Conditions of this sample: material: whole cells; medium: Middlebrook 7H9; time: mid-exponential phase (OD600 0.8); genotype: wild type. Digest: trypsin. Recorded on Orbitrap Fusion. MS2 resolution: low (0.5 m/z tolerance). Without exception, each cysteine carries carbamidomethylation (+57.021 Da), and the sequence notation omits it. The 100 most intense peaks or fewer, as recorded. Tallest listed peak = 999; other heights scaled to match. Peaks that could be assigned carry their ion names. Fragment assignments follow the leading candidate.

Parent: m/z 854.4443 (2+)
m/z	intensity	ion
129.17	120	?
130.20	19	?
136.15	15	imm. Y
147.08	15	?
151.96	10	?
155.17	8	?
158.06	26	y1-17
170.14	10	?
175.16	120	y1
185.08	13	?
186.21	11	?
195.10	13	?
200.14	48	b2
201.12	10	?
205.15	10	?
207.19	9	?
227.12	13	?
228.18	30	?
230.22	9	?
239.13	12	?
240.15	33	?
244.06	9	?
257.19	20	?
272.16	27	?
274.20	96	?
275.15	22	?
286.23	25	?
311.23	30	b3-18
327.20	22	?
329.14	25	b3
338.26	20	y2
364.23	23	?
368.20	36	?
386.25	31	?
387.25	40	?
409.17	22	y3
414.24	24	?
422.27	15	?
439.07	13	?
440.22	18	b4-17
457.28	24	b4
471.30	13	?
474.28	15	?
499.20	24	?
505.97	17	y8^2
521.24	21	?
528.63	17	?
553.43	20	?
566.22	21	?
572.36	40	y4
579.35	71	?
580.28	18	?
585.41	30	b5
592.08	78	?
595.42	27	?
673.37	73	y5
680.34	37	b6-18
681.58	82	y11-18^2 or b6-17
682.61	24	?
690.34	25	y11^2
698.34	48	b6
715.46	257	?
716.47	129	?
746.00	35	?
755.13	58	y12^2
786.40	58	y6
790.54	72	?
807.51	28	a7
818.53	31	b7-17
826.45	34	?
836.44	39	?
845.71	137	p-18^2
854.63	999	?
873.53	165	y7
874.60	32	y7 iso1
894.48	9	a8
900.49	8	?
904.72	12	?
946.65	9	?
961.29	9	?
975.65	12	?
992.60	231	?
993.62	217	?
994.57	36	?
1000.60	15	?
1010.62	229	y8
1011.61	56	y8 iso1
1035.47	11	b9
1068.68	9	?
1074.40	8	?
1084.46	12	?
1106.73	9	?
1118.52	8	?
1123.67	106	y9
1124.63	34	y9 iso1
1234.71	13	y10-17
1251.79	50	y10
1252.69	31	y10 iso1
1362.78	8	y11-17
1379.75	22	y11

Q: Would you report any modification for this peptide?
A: Nope.

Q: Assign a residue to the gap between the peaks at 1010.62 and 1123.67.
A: The match is leucine or isoleucine (L/I): gap 113.05, residue mass 113.08.

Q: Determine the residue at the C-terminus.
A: Arginine, symbol R.

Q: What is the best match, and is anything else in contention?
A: AKEQQLHSLTYAYR
Probability correct: 0.99

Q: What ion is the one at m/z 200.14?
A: m/z 200.14 is b2: the first 2 residues (AK), charge 1+.

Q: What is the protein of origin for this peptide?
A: Large ribosomal subunit protein bL20 (rplT, A0QYU6), residues 35 to 48.

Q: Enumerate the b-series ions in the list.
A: b2, b3, b4, b5, b6 and b9.

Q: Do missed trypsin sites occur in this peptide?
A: Cleavage was missed after K2, for a total of 1.